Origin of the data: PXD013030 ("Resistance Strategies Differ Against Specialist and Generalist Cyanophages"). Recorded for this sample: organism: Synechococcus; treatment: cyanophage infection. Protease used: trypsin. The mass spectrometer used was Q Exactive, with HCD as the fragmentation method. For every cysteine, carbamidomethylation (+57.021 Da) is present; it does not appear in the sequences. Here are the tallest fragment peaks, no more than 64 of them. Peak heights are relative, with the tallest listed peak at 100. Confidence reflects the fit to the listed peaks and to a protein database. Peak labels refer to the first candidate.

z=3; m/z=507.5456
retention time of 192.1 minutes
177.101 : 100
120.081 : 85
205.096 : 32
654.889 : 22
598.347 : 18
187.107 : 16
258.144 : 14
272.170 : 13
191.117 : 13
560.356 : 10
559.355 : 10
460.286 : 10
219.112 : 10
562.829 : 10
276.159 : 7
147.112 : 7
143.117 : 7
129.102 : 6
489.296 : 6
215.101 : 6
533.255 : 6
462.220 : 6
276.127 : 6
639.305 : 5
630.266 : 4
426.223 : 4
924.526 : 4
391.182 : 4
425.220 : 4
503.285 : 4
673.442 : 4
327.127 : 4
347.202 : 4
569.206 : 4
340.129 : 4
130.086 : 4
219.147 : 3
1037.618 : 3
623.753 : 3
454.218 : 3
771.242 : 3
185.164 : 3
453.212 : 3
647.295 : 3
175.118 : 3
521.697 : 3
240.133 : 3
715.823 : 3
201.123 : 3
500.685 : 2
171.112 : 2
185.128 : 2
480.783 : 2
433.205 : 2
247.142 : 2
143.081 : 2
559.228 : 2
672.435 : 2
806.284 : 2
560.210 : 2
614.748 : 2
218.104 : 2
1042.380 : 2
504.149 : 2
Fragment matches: 120.081 is immonium F; 129.102 is y1-H2O; 130.086 is y1-NH3; 143.081 is int AA; 147.112 is y1; 177.101 is a2; 185.128 is int LA; 191.117 is int FA-CO; 205.096 is b2; 219.112 is int FA; 219.147 is int FV-CO; 247.142 is int FV; 258.144 is y2-H2O; 276.159 is y2; 391.182 is y3; 462.220 is y4; 533.255 is y5; 630.266 is y6-NH3; 647.295 is y6; 1042.380 is b10-NH3
Matches:
1) GFAFVDLANAADEK with an iron(III) ion in place of three protons (+52.911 Da); the site is not settled [highly likely, 90%]
Neutral mass: 1519.615 Da